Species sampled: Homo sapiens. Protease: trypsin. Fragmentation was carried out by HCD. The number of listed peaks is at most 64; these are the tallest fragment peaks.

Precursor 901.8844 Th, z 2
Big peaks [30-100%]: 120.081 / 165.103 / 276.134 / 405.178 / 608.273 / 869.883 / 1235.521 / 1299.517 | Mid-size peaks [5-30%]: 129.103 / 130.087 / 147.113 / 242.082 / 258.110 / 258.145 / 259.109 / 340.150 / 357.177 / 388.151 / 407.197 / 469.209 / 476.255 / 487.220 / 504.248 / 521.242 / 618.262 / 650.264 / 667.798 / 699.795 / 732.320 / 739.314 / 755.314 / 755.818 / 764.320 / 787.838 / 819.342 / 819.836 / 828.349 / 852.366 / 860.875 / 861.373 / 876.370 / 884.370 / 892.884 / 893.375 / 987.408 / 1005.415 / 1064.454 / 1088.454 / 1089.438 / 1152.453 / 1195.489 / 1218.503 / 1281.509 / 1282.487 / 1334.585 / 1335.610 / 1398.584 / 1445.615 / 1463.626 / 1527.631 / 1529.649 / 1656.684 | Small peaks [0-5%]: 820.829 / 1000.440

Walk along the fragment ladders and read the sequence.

Neutral mass 1801.754 Da (precursor m/z 901.8844, 2+).

y ladder as read from the C-terminus, with water plus a proton (19.018) as the base:
y1 147.113: +128.095 = K
y3 407.197: +260.084 = a gap, perhaps E + M
y4 521.242: +114.045 = N
y5 608.273: +87.031 = S
y6 739.314: +131.041 = M
y7 876.370: +137.056 = H
y8 1005.415: +129.045 = E
y9 1152.453: +147.038 = M(+15.99)
y10 1299.517: +147.064 = F
y11 1398.584: +99.067 = V
From the last y ion to the whole peptide (MH+): 404.18 = unidentified residues

b series, read from the N-terminus, beginning at a proton (1.007):
b2 276.134: +275.127 = a gap, perhaps F + Q, or K + M(+15.99)
b3 405.178: +129.044 = E
b4 504.248: +99.070 = V
b 1064.454: +560.206 = unidentified residues
b 1195.489: +131.035 = M

These steps get as far as [275.127]EVFM[+15.9949]EHMSN[260.084]K, leaving the gaps open.

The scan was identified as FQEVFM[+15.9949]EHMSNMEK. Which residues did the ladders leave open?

Gap 275.127 -> FQ (275.127)
Gap 260.084 -> ME (260.083)
Total: 1801.747 Da calculated, 1801.754 Da from the precursor.

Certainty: 0.99
Interpreted peaks:
120.081: imm F
129.103: y1-18
130.087: y1-17
147.113: y1
258.110: int(QE)
258.145: y2-18
259.109: b2-17
276.134: b2
357.177: int(QEV)
388.151: b3-17
405.178: b3
407.197: y3
476.255: a4
487.220: b4-17
504.248: b4
521.242: y4
608.273: y5
618.262: y10-64^2
650.264: y10^2
667.798: y11-64^2
699.795: y11^2
739.314: y6
755.314: b12-18^2
755.818: b12-18^2 M+1
819.342: y13-18^2
828.349: y13^2
869.883: p-64^2
876.370: y7
892.884: p-18^2
893.375: p-17^2
987.408: y8-18
1005.415: y8
1064.454: b8
1088.454: y9-64
1152.453: y9
1195.489: b9
1235.521: y10-64
1281.509: y10-18
1282.487: y10-17
1299.517: y10
1334.585: y11-64
1398.584: y11
1463.626: y12-64